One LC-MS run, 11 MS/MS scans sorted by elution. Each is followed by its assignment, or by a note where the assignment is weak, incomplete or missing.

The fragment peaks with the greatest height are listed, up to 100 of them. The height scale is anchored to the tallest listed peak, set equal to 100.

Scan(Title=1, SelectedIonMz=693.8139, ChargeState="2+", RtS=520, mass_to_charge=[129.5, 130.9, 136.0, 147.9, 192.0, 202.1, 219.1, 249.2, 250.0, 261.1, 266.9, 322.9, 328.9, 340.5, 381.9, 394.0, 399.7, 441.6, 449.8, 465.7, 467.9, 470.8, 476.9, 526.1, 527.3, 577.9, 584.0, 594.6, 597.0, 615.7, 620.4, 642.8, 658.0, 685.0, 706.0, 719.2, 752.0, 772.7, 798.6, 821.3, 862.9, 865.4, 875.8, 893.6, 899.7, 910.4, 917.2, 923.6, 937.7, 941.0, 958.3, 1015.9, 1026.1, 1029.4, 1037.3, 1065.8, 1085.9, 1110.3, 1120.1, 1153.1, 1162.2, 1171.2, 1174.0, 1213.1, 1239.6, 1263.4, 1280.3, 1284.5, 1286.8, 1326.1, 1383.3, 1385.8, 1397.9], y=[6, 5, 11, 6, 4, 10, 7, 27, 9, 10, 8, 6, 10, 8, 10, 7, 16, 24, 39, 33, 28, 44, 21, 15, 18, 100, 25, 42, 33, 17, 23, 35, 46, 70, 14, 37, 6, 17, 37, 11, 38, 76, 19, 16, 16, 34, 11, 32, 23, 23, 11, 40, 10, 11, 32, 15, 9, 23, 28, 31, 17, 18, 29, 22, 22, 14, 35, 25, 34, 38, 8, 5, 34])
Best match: unassigned
Neutral mass: 1385.613 Da

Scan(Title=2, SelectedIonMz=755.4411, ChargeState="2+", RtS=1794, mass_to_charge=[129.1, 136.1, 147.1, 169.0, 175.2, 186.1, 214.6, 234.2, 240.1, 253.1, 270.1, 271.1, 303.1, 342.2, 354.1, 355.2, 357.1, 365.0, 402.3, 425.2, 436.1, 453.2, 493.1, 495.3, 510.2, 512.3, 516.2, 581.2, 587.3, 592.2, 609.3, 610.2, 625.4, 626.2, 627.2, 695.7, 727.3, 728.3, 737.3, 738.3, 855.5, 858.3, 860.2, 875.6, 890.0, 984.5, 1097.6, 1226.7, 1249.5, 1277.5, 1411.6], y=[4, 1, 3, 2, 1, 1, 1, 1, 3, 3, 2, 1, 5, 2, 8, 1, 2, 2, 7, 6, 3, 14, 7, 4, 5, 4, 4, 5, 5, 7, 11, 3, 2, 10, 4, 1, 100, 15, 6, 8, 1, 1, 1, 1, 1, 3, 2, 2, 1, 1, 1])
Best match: unidentified
Neutral mass: 1508.868 Da

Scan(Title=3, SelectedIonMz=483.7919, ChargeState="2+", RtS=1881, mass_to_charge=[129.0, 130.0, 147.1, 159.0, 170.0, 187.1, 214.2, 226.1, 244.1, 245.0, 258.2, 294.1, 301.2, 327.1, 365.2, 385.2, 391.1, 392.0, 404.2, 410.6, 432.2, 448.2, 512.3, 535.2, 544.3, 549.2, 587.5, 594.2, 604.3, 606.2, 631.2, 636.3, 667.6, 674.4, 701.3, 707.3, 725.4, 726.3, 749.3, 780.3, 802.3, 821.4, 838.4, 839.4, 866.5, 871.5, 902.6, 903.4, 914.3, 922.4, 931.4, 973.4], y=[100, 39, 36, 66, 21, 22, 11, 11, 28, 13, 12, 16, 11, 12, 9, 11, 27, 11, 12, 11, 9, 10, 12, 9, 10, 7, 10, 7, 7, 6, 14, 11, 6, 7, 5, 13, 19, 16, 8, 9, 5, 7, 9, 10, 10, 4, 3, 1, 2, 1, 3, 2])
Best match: KIGGVFAFK (prob. 95%)
Cleavages seen: 6 of 8
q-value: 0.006
Neutral mass: 965.569 Da
Order not fixed by the main ion series: G3-V5
Matched peaks:
- 147.1: y1 +K
- 294.1: y2 +F
- 365.2: y3 +A
- 512.3: y4 +F
- 725.4: y7 +GGV
- 838.4: y8 +I
- 129.0: y1-H2O
- 594.2: y5-NH3
- 821.4: y8-NH3
- 802.3: b8-H2O
- 214.2: a2

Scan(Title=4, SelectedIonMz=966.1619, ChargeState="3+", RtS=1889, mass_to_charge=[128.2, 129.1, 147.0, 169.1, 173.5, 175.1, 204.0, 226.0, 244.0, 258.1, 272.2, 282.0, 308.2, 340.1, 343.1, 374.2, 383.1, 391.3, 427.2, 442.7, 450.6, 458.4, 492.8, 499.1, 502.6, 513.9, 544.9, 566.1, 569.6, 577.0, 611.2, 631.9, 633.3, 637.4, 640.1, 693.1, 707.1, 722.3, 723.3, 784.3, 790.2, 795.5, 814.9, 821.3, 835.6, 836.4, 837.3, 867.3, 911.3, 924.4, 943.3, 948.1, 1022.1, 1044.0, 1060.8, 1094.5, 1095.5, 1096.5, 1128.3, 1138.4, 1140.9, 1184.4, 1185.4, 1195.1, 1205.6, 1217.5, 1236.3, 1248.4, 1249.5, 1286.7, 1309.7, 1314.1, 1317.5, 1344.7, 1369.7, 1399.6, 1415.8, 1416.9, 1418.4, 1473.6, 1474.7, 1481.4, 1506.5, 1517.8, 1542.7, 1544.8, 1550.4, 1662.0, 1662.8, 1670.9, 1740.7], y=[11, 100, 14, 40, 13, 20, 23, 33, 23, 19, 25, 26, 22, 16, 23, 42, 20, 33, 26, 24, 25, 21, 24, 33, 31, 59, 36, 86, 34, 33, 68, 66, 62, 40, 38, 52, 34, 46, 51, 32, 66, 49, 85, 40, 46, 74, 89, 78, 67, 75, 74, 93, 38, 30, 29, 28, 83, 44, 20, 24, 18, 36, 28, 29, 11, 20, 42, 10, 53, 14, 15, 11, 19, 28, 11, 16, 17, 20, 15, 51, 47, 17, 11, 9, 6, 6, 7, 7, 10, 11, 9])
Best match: none found
Neutral mass: 2895.464 Da

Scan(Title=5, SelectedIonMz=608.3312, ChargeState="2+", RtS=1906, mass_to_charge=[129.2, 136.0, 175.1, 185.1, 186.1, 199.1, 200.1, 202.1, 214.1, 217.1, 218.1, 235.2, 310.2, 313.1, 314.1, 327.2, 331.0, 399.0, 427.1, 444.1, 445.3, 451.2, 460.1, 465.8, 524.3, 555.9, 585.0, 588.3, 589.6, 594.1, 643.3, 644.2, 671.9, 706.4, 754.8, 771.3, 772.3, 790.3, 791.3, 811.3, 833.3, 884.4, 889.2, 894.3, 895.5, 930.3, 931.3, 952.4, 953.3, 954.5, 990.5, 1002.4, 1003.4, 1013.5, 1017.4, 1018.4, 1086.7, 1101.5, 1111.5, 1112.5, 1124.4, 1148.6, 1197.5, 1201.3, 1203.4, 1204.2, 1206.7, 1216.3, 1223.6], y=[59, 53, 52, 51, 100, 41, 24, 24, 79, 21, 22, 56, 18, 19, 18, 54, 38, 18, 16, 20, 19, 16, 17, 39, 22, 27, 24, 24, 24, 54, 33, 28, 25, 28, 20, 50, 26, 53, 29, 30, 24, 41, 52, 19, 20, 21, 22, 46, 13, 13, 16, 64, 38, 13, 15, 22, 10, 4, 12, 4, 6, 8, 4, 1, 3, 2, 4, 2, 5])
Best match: NVLVSEENIAK (prob. 90%)
Cleavages seen: 7 of 10
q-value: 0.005
Neutral mass: 1214.648 Da
Order not fixed by the main ion series: S5-E7, A10-K11
Matched peaks:
- 218.1: y2 +AK
- 331.0: y3 +I
- 790.3: y7
- 1002.4: y9 +LV
- 1101.5: y10 +V
- 214.1: b2 +NV
- 327.2: b3 +L
- 771.3: b7
- 313.1: y3-H2O
- 427.1: y4-H2O
- 310.2: b3-NH3
- 186.1: a2
- 791.3: y7 iso1
- 1003.4: y9 iso1

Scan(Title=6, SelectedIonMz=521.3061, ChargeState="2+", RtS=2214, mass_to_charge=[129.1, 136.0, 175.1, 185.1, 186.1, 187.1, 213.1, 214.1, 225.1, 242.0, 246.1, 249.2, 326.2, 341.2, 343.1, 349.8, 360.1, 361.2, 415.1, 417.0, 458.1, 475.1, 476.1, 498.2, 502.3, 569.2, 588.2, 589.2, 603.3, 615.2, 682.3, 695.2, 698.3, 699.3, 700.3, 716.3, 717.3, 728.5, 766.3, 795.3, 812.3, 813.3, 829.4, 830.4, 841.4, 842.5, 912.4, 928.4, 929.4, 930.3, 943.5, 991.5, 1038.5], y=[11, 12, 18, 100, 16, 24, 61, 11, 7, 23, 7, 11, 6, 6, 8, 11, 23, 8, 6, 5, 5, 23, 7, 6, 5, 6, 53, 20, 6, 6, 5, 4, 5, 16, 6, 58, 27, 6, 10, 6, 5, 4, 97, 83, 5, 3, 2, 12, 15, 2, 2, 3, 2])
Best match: IVLQIDNAR (prob. 50%) or LVLQIDNAR (prob. 50%)
I/L variants: identical fragment masses.
Neutral mass: 1040.598 Da
Matched peaks for the leading candidate:
- 175.1: y1 +R
- 246.1: y2 +A
- 360.1: y3 +N
- 475.1: y4 +D
- 588.2: y5 +I
- 716.3: y6 +Q
- 829.4: y7 +L
- 415.1: y7(2+)
- 928.4: y8 +V
- 213.1: b2 +IV
- 326.2: b3 +L
- 682.3: b6 +QID
- 343.1: y3-NH3
- 458.1: y4-NH3
- 698.3: y6-H2O
- 699.3: y6-NH3
- 349.8: y6-H2O(2+)
- 812.3: y7-NH3
- 185.1: a2
- 361.2: y3 iso1
- 476.1: y4 iso1
- 589.2: y5 iso1
- 700.3: y6-NH3 iso1
- 717.3: y6 iso1

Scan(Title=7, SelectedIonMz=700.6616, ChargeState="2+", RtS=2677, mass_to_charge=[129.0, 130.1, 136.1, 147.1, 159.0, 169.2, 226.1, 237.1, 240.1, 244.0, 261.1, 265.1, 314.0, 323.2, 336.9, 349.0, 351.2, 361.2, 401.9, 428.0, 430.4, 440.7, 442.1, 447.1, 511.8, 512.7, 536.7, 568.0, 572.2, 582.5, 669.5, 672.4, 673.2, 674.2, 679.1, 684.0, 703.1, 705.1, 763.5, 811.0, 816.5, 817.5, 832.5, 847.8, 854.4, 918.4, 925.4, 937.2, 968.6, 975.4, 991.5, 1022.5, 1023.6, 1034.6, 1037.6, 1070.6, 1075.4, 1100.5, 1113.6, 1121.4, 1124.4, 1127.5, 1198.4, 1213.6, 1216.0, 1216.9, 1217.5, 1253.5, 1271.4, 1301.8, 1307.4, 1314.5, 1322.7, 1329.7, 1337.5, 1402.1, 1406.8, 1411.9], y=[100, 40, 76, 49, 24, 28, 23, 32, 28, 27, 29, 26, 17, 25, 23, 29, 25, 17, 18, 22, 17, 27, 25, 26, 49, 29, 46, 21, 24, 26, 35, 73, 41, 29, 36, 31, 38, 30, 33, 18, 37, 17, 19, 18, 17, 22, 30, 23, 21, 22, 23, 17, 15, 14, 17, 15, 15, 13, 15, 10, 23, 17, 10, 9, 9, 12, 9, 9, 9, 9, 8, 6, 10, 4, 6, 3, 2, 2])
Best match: unassigned
Neutral mass: 1399.309 Da

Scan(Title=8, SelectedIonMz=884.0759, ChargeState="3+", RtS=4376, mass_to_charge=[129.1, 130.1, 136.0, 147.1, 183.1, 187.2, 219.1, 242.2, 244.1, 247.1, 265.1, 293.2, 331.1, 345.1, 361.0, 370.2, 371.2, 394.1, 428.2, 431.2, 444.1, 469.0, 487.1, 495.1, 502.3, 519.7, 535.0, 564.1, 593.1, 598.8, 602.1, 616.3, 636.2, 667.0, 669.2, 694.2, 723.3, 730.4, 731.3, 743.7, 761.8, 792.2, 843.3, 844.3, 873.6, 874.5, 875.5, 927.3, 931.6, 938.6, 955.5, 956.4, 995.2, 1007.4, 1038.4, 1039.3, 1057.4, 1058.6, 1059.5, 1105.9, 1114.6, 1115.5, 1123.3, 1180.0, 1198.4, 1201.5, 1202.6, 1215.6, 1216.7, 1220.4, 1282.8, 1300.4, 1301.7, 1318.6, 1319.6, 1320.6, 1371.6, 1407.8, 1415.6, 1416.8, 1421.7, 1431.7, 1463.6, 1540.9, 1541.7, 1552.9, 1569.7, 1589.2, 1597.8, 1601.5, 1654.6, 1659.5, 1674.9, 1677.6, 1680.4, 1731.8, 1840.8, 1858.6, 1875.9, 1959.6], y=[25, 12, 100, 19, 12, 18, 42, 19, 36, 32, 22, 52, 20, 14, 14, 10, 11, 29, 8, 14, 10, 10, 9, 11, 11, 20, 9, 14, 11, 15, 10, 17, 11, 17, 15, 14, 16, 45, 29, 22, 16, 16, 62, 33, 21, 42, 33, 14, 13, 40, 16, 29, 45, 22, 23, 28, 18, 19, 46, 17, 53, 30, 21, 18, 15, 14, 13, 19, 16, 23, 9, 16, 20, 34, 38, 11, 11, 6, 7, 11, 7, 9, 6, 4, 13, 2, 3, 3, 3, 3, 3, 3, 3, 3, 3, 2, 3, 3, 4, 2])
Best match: none found
Neutral mass: 2649.206 Da

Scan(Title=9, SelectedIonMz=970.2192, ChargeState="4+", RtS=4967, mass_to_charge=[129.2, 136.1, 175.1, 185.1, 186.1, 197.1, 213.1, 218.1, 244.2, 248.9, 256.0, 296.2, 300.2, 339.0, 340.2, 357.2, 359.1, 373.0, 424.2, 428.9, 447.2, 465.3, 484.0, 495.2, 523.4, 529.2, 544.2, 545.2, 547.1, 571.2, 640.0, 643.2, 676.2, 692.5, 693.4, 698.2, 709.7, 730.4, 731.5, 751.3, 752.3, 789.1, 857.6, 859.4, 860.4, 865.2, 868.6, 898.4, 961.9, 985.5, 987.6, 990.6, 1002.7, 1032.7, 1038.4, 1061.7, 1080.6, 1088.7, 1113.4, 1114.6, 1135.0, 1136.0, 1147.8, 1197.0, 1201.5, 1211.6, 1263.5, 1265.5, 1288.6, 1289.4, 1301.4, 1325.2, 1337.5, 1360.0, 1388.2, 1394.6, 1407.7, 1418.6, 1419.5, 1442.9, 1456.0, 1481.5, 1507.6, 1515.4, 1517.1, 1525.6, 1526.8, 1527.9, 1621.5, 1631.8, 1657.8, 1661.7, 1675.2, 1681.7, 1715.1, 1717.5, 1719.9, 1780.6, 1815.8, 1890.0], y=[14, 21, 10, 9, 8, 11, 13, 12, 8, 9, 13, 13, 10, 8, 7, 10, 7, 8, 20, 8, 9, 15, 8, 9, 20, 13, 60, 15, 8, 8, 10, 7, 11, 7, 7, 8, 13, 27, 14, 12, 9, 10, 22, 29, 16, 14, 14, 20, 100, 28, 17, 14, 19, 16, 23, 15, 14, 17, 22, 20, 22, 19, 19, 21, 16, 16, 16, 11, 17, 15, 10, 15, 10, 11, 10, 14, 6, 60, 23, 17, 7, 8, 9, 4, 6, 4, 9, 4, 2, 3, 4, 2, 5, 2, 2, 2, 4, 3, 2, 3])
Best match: unidentified
Neutral mass: 3876.848 Da

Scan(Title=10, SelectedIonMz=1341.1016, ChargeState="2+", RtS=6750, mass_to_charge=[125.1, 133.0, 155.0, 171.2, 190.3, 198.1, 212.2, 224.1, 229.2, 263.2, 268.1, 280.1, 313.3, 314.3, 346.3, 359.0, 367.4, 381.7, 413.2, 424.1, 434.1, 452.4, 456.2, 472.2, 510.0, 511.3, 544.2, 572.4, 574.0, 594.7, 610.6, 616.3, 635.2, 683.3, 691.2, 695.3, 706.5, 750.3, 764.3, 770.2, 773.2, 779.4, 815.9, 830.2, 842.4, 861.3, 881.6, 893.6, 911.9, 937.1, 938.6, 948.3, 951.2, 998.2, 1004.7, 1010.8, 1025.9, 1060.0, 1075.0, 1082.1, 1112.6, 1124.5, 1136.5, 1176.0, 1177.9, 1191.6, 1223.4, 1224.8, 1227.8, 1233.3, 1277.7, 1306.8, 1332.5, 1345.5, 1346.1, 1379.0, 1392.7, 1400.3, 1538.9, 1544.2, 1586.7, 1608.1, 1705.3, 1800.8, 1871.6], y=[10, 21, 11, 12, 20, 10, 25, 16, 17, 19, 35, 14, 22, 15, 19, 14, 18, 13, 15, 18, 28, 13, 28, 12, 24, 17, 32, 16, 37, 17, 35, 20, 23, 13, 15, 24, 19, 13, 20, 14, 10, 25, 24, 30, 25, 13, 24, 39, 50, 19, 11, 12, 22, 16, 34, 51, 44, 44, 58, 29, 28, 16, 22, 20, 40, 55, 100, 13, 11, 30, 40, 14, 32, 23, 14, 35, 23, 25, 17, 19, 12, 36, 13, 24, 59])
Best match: no peptide assigned
Neutral mass: 2680.189 Da

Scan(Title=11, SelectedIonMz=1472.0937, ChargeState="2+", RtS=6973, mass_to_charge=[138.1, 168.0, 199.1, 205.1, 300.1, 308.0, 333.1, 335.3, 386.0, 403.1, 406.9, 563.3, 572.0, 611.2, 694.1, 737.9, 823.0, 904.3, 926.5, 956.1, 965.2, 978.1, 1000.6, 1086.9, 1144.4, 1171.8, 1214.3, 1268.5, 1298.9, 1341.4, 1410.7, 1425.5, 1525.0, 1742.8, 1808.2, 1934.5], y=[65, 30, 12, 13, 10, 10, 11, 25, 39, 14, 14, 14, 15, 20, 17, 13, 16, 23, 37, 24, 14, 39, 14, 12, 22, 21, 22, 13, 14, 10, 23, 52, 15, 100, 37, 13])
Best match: no peptide assigned
Neutral mass: 2942.173 Da

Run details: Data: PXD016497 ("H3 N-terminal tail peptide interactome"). The sample comes from Xenopus laevis. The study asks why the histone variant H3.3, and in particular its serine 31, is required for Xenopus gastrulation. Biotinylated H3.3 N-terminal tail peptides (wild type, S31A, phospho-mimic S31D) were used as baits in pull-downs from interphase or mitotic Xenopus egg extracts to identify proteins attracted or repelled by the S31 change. Sample details: material: egg extract; extract: biotinylated H3.3 N-terminal tail peptide pull-down, streptavidin beads. The digest was prepared with trypsin. Acquired on Orbitrap Fusion with HCD. Fragment m/z values are accurate only to about 0.5.